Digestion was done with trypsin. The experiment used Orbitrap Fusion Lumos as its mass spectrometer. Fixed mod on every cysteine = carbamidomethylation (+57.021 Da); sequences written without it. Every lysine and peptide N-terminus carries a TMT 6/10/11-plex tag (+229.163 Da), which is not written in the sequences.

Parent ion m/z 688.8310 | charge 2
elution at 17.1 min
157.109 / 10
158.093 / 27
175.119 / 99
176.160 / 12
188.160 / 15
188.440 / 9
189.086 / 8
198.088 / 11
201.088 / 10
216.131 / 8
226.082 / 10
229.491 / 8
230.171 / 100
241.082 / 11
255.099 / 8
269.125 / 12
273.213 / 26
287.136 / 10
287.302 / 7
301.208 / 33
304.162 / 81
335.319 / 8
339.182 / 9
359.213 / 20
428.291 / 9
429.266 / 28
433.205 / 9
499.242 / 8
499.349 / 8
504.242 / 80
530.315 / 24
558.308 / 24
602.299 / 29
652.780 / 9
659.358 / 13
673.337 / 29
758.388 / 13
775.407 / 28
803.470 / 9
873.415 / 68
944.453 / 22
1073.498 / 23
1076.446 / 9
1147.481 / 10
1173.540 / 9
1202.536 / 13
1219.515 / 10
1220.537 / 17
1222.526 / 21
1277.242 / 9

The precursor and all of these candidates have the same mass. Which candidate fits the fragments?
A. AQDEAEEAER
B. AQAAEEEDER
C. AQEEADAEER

AQEEADAEER, option C. b and y ions matched: 10 for A, 7 for B and 13 for C.

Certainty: very strong, 99%
Assignments: 175.119 y1 | 304.162 y2 | 433.205 y3 | 504.242 y4 | 1076.446 y9 | 301.208 b1 | 429.266 b2 | 558.308 b3 | 758.388 b5 | 873.415 b6 | 944.453 b7 | 1073.498 b8 | 1202.536 b9 | 157.109 y1-H2O | 158.093 y1-NH3 | 287.136 y2-NH3 | 273.213 a1 | 530.315 a3 | 201.088 int. EA | 230.171 tag ion